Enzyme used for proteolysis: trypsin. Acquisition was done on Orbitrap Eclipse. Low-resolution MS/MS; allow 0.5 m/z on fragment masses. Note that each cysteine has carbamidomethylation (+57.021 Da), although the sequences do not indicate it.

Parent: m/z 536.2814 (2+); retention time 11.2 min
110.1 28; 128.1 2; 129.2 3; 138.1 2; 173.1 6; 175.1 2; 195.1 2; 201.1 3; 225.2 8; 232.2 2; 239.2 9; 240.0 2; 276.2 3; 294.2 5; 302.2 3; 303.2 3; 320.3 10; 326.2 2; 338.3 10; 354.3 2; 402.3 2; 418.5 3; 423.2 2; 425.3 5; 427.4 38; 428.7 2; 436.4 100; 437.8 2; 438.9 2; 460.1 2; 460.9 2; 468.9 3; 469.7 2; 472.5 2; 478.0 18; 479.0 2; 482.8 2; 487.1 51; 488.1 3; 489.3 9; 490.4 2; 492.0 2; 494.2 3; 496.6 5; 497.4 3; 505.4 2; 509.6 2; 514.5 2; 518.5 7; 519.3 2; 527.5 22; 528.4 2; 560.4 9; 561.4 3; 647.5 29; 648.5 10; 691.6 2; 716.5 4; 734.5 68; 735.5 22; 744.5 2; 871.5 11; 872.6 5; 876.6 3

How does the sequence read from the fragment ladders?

Neutral precursor mass: 1070.548 Da, from m/z 536.2814 at charge 2+.

The y series is read from the C-terminus and starts from water plus a proton (19.018):
y1 175.1: +156.1 = R
y2 232.2: +57.1 = G
y4 402.3: +170.1 = a mass that would fit A + V, or G + L/I
y5 489.3: +87.0 = S
y6 560.4: +71.1 = A
y7 647.5: +87.1 = S
y8 734.5: +87.0 = S
y9 871.5: +137.0 = H
From: last y ion; to: whole peptide (MH+); difference: 200.1 = a mass that would fit A + E, or L/I + S, or T + V

b ions, from the N-terminus, starting at a proton (1.007):
b2 201.1: +200.1 = a mass that would fit A + E, or L/I + S, or T + V
b3 338.3: +137.2 = H
b4 425.3: +87.0 = S

From these steps alone: <gap 200.1>HSSAS<gap 170.1>GR.

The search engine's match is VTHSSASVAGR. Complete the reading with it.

Gap 200.1 -> VT (200.116)
Gap 170.1 -> VA (170.106)
Its calculated mass is 1070.547 Da, and the precursor gives 1070.548.

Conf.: 0.99
Peak labels: 110.1 = immonium H, 173.1 = a_2+, 175.1 = y_1+, 201.1 = b_2+, 232.2 = y_2+, 320.3 = b_3-H2O+, 338.3 = b_3+, 402.3 = y_4+, 425.3 = b_4+, 427.4 = y_9-H2O++, 436.4 = y_9++, 478.0 = y_10-H2O++, 487.1 = y_10++, 489.3 = y_5+, 490.4 = y_5+ isotope, 494.2 = b_5-H2O+, 527.5 = p-H2O++, 560.4 = y_6+, 561.4 = y_6+ isotope, 647.5 = y_7+, 648.5 = y_7+ isotope, 716.5 = y_8-H2O+, 734.5 = y_8+, 735.5 = y_8+ isotope, 871.5 = y_9+, 872.6 = y_9+ isotope